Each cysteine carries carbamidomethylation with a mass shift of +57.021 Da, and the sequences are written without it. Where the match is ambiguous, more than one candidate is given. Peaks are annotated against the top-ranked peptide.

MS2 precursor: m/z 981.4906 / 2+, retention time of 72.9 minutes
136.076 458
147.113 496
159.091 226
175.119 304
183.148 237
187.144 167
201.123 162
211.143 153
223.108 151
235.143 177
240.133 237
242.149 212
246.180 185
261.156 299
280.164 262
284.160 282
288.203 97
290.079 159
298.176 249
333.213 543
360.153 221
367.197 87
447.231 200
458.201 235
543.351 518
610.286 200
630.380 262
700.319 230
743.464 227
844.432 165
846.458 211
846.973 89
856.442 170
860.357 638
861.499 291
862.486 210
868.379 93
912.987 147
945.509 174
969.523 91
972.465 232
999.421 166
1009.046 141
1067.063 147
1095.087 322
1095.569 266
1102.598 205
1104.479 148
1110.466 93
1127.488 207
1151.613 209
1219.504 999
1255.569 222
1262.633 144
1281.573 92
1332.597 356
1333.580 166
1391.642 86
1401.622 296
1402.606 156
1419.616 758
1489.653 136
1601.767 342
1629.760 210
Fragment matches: y1 at 147.11 | y2 at 246.18 | y3 at 333.21 | y5 at 543.35 | y6 at 630.38 | y7 at 743.46 | y10 at 1102.60 | y11 at 1262.63 | b4 at 458.20 | b6 at 700.32 | b7 at 860.36 | b9 at 1104.48 | b10 at 1219.50 | b11 at 1332.60 | b12 at 1419.62 | b14 at 1629.76 | y14-H2O at 1601.77 | b12-H2O at 1401.62 | b12-NH3 at 1402.61 | precursor-H2O++ at 972.47 | internal PI-CO at 183.15 | internal IS at 201.12 | internal PI at 211.14 | internal ISP-H2O at 280.16 | internal ISP at 298.18 | internal PFD at 360.15
Top candidate: ARDDELCPFDISPISVK
ID confidence: very strong
Molecular formula: C85H136N22O29S | Calculated mass: 1960.9564 Da | Cleavages seen: 10 of 16 | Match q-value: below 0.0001 | Source protein: Alpha-macroglobulin-like TED domain-containing protein (DPMN_022714, A0A9D4NPS0) | Location: 142-158 | Species: Dreissena polymorpha | Precursor neutral mass: 1960.967 Da | Order taken from the database: A1-D4, E5-L6, P8-F9, P13-I14

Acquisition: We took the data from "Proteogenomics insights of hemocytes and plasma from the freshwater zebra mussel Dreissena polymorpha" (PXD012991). Source organism: Dreissena polymorpha. Proteolysis was carried out with trypsin. The instrument in this experiment was Q Exactive.